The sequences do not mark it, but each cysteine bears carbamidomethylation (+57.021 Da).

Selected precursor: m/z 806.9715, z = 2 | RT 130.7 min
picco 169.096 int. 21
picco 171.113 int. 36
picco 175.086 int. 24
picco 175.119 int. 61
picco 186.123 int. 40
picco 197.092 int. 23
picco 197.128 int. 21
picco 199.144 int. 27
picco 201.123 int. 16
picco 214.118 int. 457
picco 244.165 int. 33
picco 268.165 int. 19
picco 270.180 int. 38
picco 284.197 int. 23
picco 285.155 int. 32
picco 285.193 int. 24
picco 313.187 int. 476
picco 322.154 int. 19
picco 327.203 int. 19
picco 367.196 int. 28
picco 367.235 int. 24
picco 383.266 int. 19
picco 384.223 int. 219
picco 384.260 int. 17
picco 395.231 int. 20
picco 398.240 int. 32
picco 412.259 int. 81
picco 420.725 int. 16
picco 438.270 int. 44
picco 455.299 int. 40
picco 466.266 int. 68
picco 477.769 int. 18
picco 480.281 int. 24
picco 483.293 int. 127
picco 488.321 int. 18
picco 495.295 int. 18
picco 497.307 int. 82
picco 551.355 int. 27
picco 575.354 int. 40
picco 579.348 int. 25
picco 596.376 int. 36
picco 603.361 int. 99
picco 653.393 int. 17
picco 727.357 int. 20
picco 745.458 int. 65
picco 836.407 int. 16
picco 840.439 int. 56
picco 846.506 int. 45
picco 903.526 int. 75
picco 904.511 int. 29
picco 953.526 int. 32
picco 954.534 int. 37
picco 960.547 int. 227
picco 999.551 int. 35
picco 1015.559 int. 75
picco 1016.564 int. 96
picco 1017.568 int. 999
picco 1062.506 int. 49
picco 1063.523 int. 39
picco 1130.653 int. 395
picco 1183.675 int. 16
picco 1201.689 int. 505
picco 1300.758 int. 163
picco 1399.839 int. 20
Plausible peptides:
1. VNVVAIGGGTGLSSLLR [very high, 99%]
Molecular formula: C70H125N21O22 | Bonds covered: 12 of 16 | Protein: Putative gluconeogenesis factor (aq_778, O66974) | Residues: 4-20 | Protein's organism: Aquifex aeolicus | Order taken from the database: V1-N2, G11-L12, S14-L16
Peak annotations:
int(VA) 171.113
y(1) 175.119
a(2) 186.123
b(2)-NH3 197.092
int(VV) 199.144
int(LS) 201.123
b(2) 214.118
int(VVA) 270.180
int(VAI) 284.197
int(IGGG) 285.155
a(3) 285.193
b(3) 313.187
int(VVAI) 383.266
int(NVVA) 384.223
y(3)-NH3 384.260
b(4)-NH3 395.231
b(4) 412.259
a(5) 455.299
b(5)-NH3 466.266
b(5) 483.293
y(4) 488.321
y(5) 575.354
b(6)-NH3 579.348
b(6) 596.376
b(7) 653.393
y(7) 745.458
y(8) 846.506
y(9) 903.526
y(10) 960.547
y(11)-H2O 999.551
y(11) 1017.568
y(12) 1130.653
y(13)-H2O 1183.675
y(13) 1201.689
y(14) 1300.758
y(15) 1399.839

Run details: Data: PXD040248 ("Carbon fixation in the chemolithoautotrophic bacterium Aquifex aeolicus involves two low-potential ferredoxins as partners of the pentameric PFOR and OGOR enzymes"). In terms of species, the sample is from Aquifex aeolicus. Conditions of this sample: strain: VF5; material: cells; medium: SME mineral medium with H2/CO2 and thiosulfate; time: late exponential phase; extract: soluble fraction. Enzymatic digestion was performed using trypsin. Measured on Q Exactive (HCD).